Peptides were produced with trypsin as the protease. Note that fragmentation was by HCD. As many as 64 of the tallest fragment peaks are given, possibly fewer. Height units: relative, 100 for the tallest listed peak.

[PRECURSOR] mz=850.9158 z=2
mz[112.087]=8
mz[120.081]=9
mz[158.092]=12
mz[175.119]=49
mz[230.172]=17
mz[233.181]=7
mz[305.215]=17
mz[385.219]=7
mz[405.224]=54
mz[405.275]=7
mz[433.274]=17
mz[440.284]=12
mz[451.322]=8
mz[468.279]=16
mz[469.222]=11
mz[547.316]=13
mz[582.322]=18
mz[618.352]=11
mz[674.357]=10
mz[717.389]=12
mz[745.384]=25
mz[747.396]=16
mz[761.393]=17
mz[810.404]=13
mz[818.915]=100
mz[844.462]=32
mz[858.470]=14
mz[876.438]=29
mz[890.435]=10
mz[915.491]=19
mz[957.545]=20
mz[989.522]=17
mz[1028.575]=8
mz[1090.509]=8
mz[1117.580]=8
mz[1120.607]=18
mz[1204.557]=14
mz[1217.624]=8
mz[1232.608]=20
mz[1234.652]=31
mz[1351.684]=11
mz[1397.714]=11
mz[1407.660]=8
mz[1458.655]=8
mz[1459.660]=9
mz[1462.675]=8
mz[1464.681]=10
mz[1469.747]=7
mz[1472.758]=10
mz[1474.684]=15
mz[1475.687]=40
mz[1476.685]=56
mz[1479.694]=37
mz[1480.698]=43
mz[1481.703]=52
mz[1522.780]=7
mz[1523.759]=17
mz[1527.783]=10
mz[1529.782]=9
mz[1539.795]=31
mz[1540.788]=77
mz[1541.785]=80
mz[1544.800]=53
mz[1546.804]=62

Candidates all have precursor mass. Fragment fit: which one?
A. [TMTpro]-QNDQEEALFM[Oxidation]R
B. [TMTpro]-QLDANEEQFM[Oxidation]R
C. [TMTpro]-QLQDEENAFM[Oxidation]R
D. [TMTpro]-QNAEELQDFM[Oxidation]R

Answer: D
The b and y ion matches total 5 for A, 4 for B, 4 for C and 10 for D.

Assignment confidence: 99%
Fragment assignments:
* 818.915 = precursor-CH4SO^2
* 405.224 = y3-CH4SO
* 175.119 = y1
* 876.438 = b5
* 1232.608 = b8
* 433.274 = b1
* 761.393 = y6-CH4SO
* 989.522 = b6
* 305.215 = intact tag
* 747.396 = b4
* 1204.557 = y10-CH4SO
* 547.316 = b2
* 158.092 = y1-NH3
* 469.222 = y3
* 618.352 = b3
* 890.435 = y7-CH4SO
* 120.081 = imm F
* 1090.509 = y9-CH4SO
* 112.087 = imm R-NH3
* 1117.580 = b7
* 405.275 = a1
Likely also present: [TMTpro]-YNYIGLSQGNLR [z=2] - b2 582.322, y6 674.357, b3 745.384, y8 844.462, b4 858.470, b5 915.491, y9 957.545, b6 1028.575, y10 1120.607, y11 1234.652